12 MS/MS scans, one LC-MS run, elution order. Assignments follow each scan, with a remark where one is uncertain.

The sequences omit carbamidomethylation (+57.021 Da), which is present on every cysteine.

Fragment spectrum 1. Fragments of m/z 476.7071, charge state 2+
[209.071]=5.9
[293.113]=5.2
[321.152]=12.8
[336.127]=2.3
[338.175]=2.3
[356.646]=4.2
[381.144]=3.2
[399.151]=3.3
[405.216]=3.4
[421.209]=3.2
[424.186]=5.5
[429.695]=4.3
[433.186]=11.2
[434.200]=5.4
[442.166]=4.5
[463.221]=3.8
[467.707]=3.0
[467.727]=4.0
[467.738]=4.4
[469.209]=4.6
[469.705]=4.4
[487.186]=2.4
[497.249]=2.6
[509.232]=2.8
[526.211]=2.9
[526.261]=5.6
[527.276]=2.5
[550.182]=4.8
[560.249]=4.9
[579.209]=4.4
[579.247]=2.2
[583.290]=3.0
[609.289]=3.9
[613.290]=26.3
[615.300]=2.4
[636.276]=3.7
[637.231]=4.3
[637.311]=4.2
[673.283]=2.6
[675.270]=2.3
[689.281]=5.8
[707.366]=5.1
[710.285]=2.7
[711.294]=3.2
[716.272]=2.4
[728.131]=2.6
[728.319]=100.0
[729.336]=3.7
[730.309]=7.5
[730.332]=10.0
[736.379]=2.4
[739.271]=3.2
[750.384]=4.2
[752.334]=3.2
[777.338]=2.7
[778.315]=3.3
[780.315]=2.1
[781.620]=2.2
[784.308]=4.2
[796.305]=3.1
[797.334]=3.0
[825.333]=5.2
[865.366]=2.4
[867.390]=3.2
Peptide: SHDSSTYR
Assignment confidence: 99%
Mods: none; Intensity explained: 47%; Protein: THO complex subunit 2 (THOC2, Q8NI27); Location: 36-43; Protein's organism: Homo sapiens; Precursor neutral mass: 951.400 Da
Fragment annotation: 321.152 y(2)-17 | 424.186 y(7)-18^2 | 433.186 y(7)^2 | 467.707 precursor-18^2 | 509.232 y(4)-17 | 526.261 y(4) | 613.290 y(5) | 711.294 y(6)-17 | 728.319 y(6) | 778.315 b(7) | 865.366 y(7)

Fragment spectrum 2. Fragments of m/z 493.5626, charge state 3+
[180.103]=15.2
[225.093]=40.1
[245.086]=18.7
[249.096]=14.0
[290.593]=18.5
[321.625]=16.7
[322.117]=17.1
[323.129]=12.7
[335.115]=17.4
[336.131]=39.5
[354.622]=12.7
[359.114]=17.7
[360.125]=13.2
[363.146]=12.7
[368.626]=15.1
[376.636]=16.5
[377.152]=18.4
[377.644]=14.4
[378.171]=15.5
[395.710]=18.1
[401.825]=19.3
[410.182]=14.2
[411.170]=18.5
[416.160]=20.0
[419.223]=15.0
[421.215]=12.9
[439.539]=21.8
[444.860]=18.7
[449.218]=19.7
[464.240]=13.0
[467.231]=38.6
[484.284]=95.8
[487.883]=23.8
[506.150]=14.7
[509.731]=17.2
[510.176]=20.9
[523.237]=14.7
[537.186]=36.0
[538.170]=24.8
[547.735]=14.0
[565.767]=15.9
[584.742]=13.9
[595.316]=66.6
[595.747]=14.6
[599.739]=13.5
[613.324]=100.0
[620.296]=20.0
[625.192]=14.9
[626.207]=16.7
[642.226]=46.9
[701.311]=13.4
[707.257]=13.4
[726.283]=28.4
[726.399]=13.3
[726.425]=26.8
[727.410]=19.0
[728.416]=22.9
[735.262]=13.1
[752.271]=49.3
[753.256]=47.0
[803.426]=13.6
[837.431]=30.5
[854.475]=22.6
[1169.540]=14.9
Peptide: (-17.03)-QEHCSQLESHLK
Assignment confidence: 90%
Mods: cyclisation to pyroglutamate on the N-terminus; Intensity explained: 36%; Protein: Early endosome antigen 1 (EEA1, Q15075); Location: 701-712; Protein's organism: Homo sapiens; Precursor neutral mass: 1477.666 Da
Fragment annotation: 360.125 b(3)-18 | 368.626 b(6)-17^2 | 419.223 y(7)-17^2 | 484.284 y(4) | 487.883 precursor-17^3 | 510.176 a(4) | 538.170 b(4) | 595.316 y(5)-18 | 613.324 y(5) | 625.192 b(5) | 726.425 y(6) | 735.262 b(6)-18 | 753.256 b(6) | 837.431 y(7)-17 | 854.475 y(7)

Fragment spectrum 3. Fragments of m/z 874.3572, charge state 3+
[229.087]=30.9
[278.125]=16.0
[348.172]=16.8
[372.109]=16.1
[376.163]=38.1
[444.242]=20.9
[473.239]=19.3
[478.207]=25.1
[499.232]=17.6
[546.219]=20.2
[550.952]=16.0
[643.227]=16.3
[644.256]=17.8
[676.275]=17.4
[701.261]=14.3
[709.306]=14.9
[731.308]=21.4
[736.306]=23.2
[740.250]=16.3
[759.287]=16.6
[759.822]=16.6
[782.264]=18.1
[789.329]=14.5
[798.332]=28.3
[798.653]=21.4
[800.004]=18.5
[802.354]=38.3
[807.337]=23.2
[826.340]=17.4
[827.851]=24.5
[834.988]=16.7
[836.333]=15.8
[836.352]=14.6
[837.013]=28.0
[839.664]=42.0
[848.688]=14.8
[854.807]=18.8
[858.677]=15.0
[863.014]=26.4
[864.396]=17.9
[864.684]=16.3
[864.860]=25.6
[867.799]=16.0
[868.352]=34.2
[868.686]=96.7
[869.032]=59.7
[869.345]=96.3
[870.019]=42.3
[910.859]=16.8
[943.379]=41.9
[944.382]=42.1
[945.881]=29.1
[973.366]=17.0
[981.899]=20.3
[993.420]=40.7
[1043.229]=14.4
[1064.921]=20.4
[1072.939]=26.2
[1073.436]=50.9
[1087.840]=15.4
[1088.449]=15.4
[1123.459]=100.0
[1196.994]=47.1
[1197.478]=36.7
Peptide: NNFTCVACHPTEDCIASGHMDGK
Assignment confidence: 90%
Mods: only the fixed ones; Intensity explained: 37%; Protein: WD repeat-containing protein 75 (WDR75, Q8IWA0); Location: 204-226; Protein's organism: Homo sapiens; Precursor neutral mass: 2620.050 Da
Fragment annotation: 348.172 a(3) | 376.163 b(3) | 731.308 y(7) | 736.306 b(6) | 789.329 b(7)-18 | 798.332 y(21)^3 | 802.354 y(8) | 807.337 b(7) | 827.851 y(15)^2 | 868.352 precursor-18^3 | 868.686 precursor-17^3 | 943.379 y(17)^2 | 945.881 b(16)^2 | 1072.939 y(19)^2 | 1073.436 y(19)^2+i | 1123.459 y(20)^2 | 1196.994 y(21)^2

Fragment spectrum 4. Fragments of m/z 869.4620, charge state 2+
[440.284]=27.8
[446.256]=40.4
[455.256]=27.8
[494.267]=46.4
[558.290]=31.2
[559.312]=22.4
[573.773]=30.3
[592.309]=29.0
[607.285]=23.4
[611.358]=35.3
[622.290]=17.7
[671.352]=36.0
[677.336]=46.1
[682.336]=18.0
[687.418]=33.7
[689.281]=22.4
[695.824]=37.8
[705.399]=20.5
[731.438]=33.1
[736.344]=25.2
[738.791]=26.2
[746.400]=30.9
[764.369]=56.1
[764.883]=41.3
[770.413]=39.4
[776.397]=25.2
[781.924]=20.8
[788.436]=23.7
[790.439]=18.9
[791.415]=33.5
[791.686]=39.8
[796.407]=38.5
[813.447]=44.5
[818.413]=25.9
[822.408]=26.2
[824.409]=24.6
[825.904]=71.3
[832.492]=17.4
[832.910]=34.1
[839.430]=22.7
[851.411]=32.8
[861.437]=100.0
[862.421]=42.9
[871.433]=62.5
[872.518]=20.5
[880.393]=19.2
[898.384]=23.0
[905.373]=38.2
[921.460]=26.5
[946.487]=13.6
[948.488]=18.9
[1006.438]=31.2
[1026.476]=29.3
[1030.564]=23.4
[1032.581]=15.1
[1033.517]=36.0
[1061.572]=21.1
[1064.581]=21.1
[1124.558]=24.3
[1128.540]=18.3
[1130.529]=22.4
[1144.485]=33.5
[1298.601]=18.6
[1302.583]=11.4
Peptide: VLNLQHNELSQLSDK
Assignment confidence: 90%
Mods: none; Intensity explained: 12%; Protein: Toll-like receptor 3 (TLR3, O15455); Location: 103-117; Protein's organism: Homo sapiens; Precursor neutral mass: 1736.909 Da
Fragment annotation: 440.284 b(4) | 677.336 y(6) | 705.399 b(6) | 790.439 y(7) | 796.407 b(14)^2 | 948.488 b(8) | 1033.517 y(9) | 1061.572 b(9)

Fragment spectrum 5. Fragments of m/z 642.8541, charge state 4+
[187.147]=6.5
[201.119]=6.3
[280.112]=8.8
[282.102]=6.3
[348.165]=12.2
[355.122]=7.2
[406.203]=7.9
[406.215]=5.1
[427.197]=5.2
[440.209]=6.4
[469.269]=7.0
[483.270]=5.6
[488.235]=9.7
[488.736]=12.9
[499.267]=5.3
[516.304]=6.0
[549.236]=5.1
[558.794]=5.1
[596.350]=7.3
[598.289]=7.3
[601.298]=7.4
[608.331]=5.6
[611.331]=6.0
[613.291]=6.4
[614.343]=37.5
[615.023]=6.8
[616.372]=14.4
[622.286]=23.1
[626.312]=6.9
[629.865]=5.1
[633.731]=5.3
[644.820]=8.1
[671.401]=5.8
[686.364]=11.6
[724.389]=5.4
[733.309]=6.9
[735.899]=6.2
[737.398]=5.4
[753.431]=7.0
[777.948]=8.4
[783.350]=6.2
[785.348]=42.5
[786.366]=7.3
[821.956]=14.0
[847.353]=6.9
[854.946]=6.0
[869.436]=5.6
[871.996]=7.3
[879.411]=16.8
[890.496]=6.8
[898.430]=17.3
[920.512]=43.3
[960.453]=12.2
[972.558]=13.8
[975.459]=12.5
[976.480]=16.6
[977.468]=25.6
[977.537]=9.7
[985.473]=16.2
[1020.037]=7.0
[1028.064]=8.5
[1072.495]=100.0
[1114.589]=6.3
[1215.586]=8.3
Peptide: VEITASQPTSTIILHSHHLQISR
Assignment confidence: 90%
Mods: none; Intensity explained: 20%; Protein: Endoplasmic reticulum aminopeptidase 1 (ERAP1, Q9NZ08); Location: 82-104; Protein's organism: Homo sapiens; Precursor neutral mass: 2567.387 Da
Fragment annotation: 614.343 y(10)^2 | 616.372 y(5) | 753.431 y(6) | 777.948 y(13)^2 | 871.996 y(15)^2 | 890.496 y(7) | 920.512 y(16)^2 | 977.537 y(8) | 1028.064 y(18)^2 | 1114.589 y(9)
Further peaks fit a co-eluting peptide: TLSSLYSEMQK, charge 2, m/z 643.82; its peaks: 406.215 y(3) | 622.286 y(5) | 785.348 y(6) | 898.430 y(7) | 985.473 y(8) | 1072.495 y(9)

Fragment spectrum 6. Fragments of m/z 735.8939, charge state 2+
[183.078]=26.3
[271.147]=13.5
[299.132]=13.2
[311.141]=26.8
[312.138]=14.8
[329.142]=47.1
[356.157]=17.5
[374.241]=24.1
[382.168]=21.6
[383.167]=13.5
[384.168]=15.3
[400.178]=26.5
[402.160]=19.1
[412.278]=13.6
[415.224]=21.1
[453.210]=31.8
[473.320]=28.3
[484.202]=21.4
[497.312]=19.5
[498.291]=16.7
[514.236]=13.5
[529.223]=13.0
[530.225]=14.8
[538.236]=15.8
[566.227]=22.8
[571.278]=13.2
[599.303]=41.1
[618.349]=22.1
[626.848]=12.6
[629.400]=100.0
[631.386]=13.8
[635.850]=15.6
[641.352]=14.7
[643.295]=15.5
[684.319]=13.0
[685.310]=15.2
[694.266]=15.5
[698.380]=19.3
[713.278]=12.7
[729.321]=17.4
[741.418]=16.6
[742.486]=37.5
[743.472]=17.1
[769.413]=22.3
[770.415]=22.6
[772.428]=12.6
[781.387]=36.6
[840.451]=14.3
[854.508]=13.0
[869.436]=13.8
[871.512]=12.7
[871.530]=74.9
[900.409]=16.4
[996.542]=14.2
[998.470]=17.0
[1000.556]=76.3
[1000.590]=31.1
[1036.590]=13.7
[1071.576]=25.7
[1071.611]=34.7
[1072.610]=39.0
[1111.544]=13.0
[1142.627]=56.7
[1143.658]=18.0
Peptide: EAQAAEELGVVAVGK
Assignment confidence: 99%
Mods: none; Intensity explained: 45%; Protein: Apolipoprotein B receptor (APOBR, Q0VD83); Location: 40-54; Protein's organism: Homo sapiens; Precursor neutral mass: 1469.773 Da
Fragment annotation: 183.078 b(2)-18 | 311.141 b(3)-18 | 329.142 b(3) | 374.241 y(4) | 382.168 b(4)-18 | 400.178 b(4) | 453.210 b(5)-18 | 626.848 y(13)-18^2 | 629.400 y(7) | 635.850 y(13)^2 | 742.486 y(8) | 854.508 y(9)-17 | 871.530 y(9) | 998.470 b(10) | 1000.556 y(10) | 1071.611 y(11) | 1072.610 y(11)+i | 1142.627 y(12)

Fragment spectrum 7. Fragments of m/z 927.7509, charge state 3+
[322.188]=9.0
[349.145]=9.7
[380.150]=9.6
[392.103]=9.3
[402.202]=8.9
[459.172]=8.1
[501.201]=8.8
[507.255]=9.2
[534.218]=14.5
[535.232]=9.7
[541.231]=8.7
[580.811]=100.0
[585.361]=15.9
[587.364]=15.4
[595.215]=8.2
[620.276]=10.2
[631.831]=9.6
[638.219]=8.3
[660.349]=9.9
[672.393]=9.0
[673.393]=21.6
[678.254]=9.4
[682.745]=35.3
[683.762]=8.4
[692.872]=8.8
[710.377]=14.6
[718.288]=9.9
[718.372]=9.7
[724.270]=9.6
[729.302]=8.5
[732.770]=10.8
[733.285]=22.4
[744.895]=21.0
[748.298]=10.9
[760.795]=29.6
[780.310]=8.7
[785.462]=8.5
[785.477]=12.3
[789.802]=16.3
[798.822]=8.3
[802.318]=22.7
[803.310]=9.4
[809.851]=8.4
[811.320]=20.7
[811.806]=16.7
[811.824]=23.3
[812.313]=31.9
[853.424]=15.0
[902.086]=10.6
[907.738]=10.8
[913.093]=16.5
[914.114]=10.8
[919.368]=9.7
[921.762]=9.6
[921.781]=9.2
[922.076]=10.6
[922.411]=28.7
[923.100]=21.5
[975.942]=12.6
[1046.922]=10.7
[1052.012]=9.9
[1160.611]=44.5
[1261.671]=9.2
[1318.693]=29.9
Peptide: MDETGM(+15.99)VHCDTAVGTPDYISPEVLK
Assignment confidence: 50%
Also possible: M(+15.99)DETGMVHCDTAVGTPDYISPEVLK - 40%
The peaks do not settle the modification site.
Protein: Rho-associated protein kinase 2 (ROCK2, O75116); Location: 239-263; Protein's organism: Homo sapiens; Precursor neutral mass: 2780.231 Da
Fragment annotation under the best match: 459.172 b(8)^2 | 580.811 y(10)^2 | 585.361 y(5) | 638.219 b(11)-18^2 | 672.393 y(6) | 682.745 b(12)^2 | 744.895 y(14)^2 | 760.795 b(14)^2 | 785.477 y(7) | 802.318 b(15)-18^2 | 811.320 b(15)^2 | 811.824 b(15)^2+i | 921.762 precursor-18^3 | 922.076 precursor-17^3 | 922.411 precursor-17^3+i | 1160.611 y(10) | 1261.671 y(11) | 1318.693 y(12)

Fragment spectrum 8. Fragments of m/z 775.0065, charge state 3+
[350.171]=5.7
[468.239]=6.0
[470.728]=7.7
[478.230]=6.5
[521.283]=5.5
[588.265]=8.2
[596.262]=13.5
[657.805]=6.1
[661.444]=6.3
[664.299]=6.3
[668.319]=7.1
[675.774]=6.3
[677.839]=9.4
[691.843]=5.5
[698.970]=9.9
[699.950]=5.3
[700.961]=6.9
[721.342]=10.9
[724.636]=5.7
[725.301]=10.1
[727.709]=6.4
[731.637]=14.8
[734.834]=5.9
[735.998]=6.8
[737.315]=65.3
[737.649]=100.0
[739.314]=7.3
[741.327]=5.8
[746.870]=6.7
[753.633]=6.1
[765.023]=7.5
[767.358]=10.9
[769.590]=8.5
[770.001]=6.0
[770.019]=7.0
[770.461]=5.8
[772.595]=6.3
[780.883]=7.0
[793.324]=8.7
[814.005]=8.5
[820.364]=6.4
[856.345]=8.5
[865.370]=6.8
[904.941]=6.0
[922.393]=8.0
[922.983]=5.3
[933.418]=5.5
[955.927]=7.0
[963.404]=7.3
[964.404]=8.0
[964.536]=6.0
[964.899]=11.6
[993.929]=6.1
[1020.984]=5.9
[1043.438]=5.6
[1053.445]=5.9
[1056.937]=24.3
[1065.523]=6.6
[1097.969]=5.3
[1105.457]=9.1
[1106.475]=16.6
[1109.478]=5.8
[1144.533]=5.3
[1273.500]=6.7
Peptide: IPWQNYHLNDWMEEEYR
Assignment confidence: 90%
Mods: none; Intensity explained: 36%; Protein: Galactoside alpha-(1,2)-fucosyltransferase 2 (FUT2, Q10981); Location: 122-138; Protein's organism: Homo sapiens; Precursor neutral mass: 2321.998 Da
Fragment annotation: 596.262 y(4) | 725.301 y(5) | 737.315 y(16)^3 | 737.649 y(16)^3+i | 856.345 y(6) | 1056.937 y(15)^2 | 1105.457 y(16)^2

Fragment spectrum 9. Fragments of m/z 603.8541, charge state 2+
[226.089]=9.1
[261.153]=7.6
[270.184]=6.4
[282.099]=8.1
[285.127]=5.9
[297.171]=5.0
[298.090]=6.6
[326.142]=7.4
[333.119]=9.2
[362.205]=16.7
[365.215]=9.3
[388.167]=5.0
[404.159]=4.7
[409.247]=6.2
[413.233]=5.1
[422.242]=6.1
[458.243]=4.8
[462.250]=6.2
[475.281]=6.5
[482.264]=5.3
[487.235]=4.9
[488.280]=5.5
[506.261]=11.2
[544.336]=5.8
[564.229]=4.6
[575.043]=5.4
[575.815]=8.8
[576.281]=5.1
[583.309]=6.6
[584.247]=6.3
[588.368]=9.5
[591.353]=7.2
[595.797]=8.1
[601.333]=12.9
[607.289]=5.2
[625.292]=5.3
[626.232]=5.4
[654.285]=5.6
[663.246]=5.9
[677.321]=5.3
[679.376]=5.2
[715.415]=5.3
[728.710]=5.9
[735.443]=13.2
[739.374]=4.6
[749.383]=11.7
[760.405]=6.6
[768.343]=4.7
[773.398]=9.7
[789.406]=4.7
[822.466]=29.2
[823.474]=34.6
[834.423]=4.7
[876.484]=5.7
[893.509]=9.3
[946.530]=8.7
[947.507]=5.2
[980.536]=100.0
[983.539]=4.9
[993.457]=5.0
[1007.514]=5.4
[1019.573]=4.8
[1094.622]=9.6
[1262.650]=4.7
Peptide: LLSASFLLTGGK
Assignment confidence: 99%
Mods: none; Intensity explained: 37%; Protein: Huntingtin (HTT, P42858); Location: 687-698; Protein's organism: Homo sapiens; Precursor neutral mass: 1205.694 Da
Fragment annotation: 261.153 y(3) | 362.205 y(4) | 475.281 y(5) | 482.264 y(10)-17^2 | 588.368 y(6) | 601.333 b(6)-18 | 735.443 y(7) | 822.466 y(8) | 876.484 y(9)-17 | 893.509 y(9) | 980.536 y(10)

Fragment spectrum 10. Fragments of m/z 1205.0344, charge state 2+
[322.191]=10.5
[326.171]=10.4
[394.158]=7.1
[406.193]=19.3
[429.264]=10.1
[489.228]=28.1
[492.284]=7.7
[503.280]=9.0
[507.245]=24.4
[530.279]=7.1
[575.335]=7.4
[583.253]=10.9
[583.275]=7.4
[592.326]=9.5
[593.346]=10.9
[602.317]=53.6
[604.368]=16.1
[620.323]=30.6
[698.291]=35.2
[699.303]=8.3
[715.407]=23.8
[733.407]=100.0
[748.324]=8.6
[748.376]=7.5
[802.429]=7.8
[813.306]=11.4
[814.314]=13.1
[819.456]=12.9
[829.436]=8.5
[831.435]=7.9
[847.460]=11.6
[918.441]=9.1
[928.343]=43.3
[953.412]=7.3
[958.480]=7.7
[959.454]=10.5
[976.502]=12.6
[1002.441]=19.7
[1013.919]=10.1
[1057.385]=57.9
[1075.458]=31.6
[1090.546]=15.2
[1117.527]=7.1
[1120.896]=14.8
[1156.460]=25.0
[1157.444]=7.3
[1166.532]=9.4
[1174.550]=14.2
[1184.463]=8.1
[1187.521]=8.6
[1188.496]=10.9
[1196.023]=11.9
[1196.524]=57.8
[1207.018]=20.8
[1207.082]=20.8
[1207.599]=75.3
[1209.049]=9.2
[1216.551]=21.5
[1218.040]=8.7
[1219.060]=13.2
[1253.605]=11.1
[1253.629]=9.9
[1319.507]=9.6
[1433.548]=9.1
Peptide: ELYTLLNENYVEDDDNM(+15.99)FR
Assignment confidence: 99%
Mods: oxidation on M17; Intensity explained: 61%; Precursor neutral mass: 2408.054 Da
Fragment annotation: 322.191 y(2) | 406.193 b(3) | 489.228 b(4)-18 | 507.245 b(4) | 583.275 y(4) | 602.317 b(5)-18 | 620.323 b(5) | 698.291 y(5) | 715.407 b(6)-18 | 733.407 b(6) | 813.306 y(6) | 819.456 a(7) | 829.436 b(7)-18 | 847.460 b(7) | 928.343 y(7) | 958.480 b(8)-18 | 959.454 b(8)-17 | 976.502 b(8) | 1002.441 y(16)^2 | 1057.385 y(8) | 1075.458 y(17)-17^2 | 1090.546 b(9) | 1156.460 y(9) | 1196.023 precursor-18^2 | 1196.524 precursor-17^2 | 1253.605 b(10) | 1319.507 y(10) | 1433.548 y(11)

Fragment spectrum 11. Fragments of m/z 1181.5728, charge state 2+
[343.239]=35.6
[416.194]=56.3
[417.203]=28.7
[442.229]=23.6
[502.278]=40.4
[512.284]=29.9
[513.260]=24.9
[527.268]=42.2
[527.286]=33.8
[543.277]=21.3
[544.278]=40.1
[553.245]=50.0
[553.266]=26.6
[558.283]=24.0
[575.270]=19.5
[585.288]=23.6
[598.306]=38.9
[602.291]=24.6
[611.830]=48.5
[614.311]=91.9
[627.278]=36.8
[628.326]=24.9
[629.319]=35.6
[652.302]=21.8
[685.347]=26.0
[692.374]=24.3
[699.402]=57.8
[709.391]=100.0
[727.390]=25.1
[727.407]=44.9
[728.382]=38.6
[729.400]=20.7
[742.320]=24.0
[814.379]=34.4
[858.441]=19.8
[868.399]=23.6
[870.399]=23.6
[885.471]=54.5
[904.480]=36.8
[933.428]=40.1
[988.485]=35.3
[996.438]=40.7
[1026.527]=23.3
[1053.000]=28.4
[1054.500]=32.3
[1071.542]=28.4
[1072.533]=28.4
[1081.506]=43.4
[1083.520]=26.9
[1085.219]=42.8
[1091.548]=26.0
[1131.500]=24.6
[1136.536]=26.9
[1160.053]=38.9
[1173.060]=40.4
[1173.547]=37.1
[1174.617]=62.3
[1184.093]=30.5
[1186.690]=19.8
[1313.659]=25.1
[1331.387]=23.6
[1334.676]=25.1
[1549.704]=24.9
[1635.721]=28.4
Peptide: TVGLGDAISAEGLFYSEVHPHY
Assignment confidence: 90%
Mods: none; Intensity explained: 31%; Protein: ADP-dependent glucokinase (ADPGK, Q9BRR6); Location: 476-497; Protein's organism: Homo sapiens; Precursor neutral mass: 2361.131 Da
Fragment annotation: 416.194 y(3) | 543.277 b(6) | 553.245 y(4) | 614.311 b(7) | 699.402 a(8) | 709.391 b(8)-18 | 727.390 b(8) | 868.399 y(7) | 885.471 b(10) | 1053.000 y(19)^2 | 1071.542 b(12) | 1081.506 y(20)^2 | 1173.060 precursor-17^2 | 1313.659 b(14)-18 | 1635.721 y(14)

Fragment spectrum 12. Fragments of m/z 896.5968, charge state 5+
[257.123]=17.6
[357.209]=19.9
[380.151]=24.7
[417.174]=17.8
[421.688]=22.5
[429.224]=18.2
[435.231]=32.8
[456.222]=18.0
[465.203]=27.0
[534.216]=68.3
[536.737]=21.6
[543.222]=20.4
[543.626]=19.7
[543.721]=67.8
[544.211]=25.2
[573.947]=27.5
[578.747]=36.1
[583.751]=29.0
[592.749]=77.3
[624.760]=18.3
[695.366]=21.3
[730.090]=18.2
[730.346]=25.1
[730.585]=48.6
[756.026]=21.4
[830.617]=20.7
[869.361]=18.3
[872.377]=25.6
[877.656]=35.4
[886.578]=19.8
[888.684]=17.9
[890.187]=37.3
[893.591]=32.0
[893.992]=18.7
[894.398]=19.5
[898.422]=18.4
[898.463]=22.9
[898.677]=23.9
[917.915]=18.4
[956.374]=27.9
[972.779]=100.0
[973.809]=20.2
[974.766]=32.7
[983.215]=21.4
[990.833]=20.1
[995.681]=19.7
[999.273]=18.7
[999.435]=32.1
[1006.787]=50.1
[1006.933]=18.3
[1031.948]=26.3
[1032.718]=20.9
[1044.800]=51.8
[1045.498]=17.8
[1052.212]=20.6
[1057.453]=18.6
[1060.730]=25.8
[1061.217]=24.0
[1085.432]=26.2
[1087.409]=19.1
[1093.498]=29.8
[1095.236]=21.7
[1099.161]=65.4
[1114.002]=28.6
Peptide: NQNVHM(+15.99)ESEVYDTPENIVHGSGSQLFDHVAECLGDFMEK
Assignment confidence: 60%
Precursor neutral mass: 4477.948 Da
Fragment annotation: 456.222 b(4) | 534.216 b(9)-18^2 | 543.222 b(9)^2 | 583.751 b(10)-18^2 | 592.749 b(10)^2 | 869.361 b(7) | 956.374 b(8) | 972.779 y(26)^3 | 999.435 y(8) | 1044.800 y(28)^3 | 1085.432 b(9) | 1099.161 y(29)^3 | 1114.002 y(20)^2

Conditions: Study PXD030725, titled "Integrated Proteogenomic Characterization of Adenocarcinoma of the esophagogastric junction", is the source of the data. Sample from Homo sapiens. The sample: material: esophagogastric junction tissue. Enzyme: trypsin. Tandem mass spectra were obtained on autoflex.